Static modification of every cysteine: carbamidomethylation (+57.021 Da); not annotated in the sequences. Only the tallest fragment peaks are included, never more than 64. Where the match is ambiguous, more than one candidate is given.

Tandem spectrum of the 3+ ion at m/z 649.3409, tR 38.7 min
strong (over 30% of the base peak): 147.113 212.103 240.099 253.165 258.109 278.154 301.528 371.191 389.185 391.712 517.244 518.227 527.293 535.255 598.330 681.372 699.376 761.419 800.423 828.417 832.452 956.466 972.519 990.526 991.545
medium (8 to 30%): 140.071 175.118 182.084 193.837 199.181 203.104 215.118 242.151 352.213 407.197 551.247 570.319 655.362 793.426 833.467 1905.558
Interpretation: LRQEATEQGTAIIQEMK - 99%
Mods: none; Chemical formula: C81H140N24O29S; Calculated monoisotopic mass: 1944.9939 Da; Precursor error: +3.6 ppm; Intensity explained: 73%; Bonds covered: 11 of 16; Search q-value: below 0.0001; Neutral mass: 1945.001 Da
Explained peaks: y1 = 147.113, int(QE-H2O) = 240.099, int(IQ) = 242.151, b2-NH3 = 253.165, int(QE) = 258.109, y2 = 278.154, int(IQE) = 371.191, y3-H2O = 389.185, y3 = 407.197, y4-H2O = 517.244, y4-NH3 = 518.227, b4 = 527.293, y4 = 535.255, b5 = 598.330, b6-H2O = 681.372, b6 = 699.376, y6 = 761.419, a7 = 800.423, b7 = 828.417, y7 = 832.452, b8 = 956.466, y9-H2O = 972.519, y9 = 990.526

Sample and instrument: Sample organism: Streptomyces peucetius subsp. caesius. Proteins were proteolysed with trypsin. How were the spectra acquired? On Q Exactive HF, using HCD.